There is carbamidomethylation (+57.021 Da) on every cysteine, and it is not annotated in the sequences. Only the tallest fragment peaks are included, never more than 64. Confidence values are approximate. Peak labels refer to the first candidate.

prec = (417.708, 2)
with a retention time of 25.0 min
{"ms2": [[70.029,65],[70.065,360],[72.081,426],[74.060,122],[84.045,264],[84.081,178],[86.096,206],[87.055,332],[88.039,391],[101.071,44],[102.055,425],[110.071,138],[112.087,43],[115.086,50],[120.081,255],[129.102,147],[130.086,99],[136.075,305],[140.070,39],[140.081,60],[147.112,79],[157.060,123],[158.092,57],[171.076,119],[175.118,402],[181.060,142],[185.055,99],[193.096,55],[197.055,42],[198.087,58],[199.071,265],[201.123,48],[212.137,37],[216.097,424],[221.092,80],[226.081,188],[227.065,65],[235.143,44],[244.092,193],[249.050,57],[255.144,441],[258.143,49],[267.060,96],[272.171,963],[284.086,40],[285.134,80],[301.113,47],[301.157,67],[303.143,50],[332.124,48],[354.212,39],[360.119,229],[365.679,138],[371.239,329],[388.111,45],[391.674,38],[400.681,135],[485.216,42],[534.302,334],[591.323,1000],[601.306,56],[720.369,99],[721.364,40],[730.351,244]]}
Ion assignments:
175.118  y1 +R
272.171  y2 +P
371.239  y3 +V
534.302  y4 +Y
591.323  y5 +G
720.369  y6 +E
244.092  b2 +NE
301.113  b3 +G
158.092  y1-NH3
255.144  y2-NH3
354.212  y3-NH3
226.081  b2-H2O
227.065  b2-NH3
284.086  b3-NH3
87.055  a1
216.097  a2
193.096  int. GY-CO
221.092  int. GY
70.065  Imm-P
72.081  Imm-V
84.045  Imm-E-H2O
102.055  Imm-E
112.087  Imm-R-NH3
136.075  Imm-Y
Possible peptides:
1. NEGYVPR, high, 99%
Modified residues: none; Calculated mass: 833.4032 Da; Bonds covered: 6 of 6; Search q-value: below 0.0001; Taxon: Mytilus edulis; Neutral mass: 833.401 Da; Order not shown by the fragments: none

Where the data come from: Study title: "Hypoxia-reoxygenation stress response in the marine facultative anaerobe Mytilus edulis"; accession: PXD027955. Species: Mytilus edulis. Sample details: material: digestive gland mitochondria; extract: phosphoprotein enrichment; treatment: hypoxia-reoxygenation (10 min anoxia, 15 min reoxygenation). The enzyme used for digestion was trypsin. Mass spectrometer used: Q Exactive.